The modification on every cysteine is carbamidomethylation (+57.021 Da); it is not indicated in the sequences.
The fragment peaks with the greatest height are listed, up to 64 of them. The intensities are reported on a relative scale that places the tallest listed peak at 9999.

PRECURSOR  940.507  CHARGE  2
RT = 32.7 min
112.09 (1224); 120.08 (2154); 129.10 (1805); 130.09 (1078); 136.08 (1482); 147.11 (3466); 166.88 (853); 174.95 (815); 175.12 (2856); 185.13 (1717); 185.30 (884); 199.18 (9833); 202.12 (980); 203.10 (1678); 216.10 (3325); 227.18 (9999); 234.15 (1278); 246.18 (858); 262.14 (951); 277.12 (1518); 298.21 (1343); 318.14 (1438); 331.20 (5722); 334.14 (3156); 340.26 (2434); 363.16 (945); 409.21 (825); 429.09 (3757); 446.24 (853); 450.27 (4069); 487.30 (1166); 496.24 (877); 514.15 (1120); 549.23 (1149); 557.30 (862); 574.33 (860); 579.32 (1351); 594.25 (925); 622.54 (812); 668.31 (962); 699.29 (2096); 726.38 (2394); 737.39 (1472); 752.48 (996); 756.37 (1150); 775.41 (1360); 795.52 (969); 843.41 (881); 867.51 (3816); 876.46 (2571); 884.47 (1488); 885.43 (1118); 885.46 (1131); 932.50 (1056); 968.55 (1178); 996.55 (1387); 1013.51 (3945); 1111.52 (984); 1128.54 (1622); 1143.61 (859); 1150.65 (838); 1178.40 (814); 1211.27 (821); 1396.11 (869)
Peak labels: y1 = 147.11, y2 = 234.15, y3 = 331.20, y4 = 487.30, y5 = 574.33, y6 = 737.39, y7 = 884.47, y8 = 1013.51, y9 = 1128.54, b2 = 227.18, b3 = 340.26, b7 = 752.48, b8 = 867.51, b9 = 996.55, b10 = 1143.61, b13²⁺ = 775.41, y1-H2O = 129.10, y1-NH3 = 130.09, y5-NH3 = 557.30, y9-NH3 = 1111.52, a2 = 199.18, a9 = 968.55, LA internal = 185.13, EF internal = 277.12, ILA internal = 298.21, R-NH3 immonium = 112.09, F immonium = 120.08, Y immonium = 136.08
Sequence: LILAANRDEFYSRPSK - 99%
Mods: none; Calculated monoisotopic mass: 1878.9952 Da; Bonds covered: 11 of 15; Protein: Transport and Golgi organization protein 2 homolog (TANGO2, Q6ICL3); Organism: Homo sapiens; Measured neutral mass: 1878.999 Da

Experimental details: The biological material was derived from Homo sapiens. Conditions of this sample: clinical group: histologically normal; time: adult; material: platelets; extract: SDS-PAGE gel protein fractionation; method: gel fractionation, LTQ Orbitrap Velos; fraction: 17. The digestion used trypsin. The method of fragmentation was HCD.